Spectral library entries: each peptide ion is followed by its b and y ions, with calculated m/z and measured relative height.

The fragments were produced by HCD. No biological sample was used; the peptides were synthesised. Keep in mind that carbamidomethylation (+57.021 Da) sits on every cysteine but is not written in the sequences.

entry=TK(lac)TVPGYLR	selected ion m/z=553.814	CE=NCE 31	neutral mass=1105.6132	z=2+
> 175.119, 319 y1
> 288.203, 99 y2
> 302.171, 397 b2
> 303.174, 68 y5^2
> 403.219, 212 b3
> 451.266, 32 y3
> 503.290, 18 y8^2
> 508.288, 57 y4
> 605.341, 999 y5
> 656.361, 201 b6
> 704.409, 173 y6
> 805.457, 931 y7
> 819.425, 8 b7
> 1005.573, 17 y8

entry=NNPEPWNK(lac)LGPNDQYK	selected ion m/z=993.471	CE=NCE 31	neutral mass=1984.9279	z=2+
> 147.113, 165 y1
> 229.093, 820 b2
> 310.176, 129 y2
> 326.146, 198 b3
> 455.188, 141 b4
> 553.262, 273 y4
> 583.285, 11 b9^2
> 660.323, 22 b11^2
> 667.305, 22 y5
> 738.321, 52 b6
> 764.357, 408 y6
> 766.381, 579 y12^2
> 821.379, 999 y7
> 879.428, 218 y14^2
> 934.463, 535 y8
> 1052.480, 48 b8
> 1134.579, 247 y9
> 1222.585, 20 b10
> 1248.622, 94 y10
> 1434.701, 27 y11
> 1531.754, 496 y12
> 1757.849, 34 y14

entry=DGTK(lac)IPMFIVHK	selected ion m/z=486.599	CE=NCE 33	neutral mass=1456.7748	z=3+
> 147.113, 374 y1
> 173.056, 233 b2
> 274.103, 179 b3
> 284.172, 864 y2
> 322.200, 130 y5^2
> 383.240, 681 y3
> 436.247, 749 y7^2
> 474.219, 364 b4
> 496.324, 448 y4
> 587.304, 380 b5
> 643.393, 999 y5
> 774.433, 466 y6
> 871.486, 785 y7

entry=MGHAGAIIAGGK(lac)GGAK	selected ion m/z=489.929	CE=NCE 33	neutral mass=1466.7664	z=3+
> 147.113, 120 y1
> 218.150, 31 y2
> 266.658, 27 y5^2
> 275.171, 65 y3
> 295.169, 50 y6^2
> 319.658, 18 b7^2
> 323.680, 58 y7^2
> 326.128, 92 b3
> 332.193, 301 y4
> 359.198, 62 y8^2
> 376.200, 26 b8^2
> 397.165, 87 b4
> 415.740, 13 y9^2
> 454.187, 74 b5
> 525.224, 614 b6
> 532.309, 74 y5
> 589.330, 268 y6
> 638.308, 891 b7
> 646.352, 999 y7
> 717.389, 819 y8
> 751.392, 400 b8
> 830.473, 74 y9

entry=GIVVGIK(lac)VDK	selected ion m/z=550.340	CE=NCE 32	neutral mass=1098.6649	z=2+
> 147.113, 230 y1
> 171.113, 669 b2
> 270.181, 536 b3
> 337.708, 16 y5^2
> 361.208, 197 y3
> 369.250, 161 b4
> 415.753, 61 y7^2
> 426.271, 10 b5
> 465.287, 17 y8^2
> 539.355, 6 b6
> 561.324, 245 y4
> 674.408, 100 y5
> 731.430, 999 y6
> 739.471, 6 b7
> 830.498, 747 y7
> 929.567, 282 y8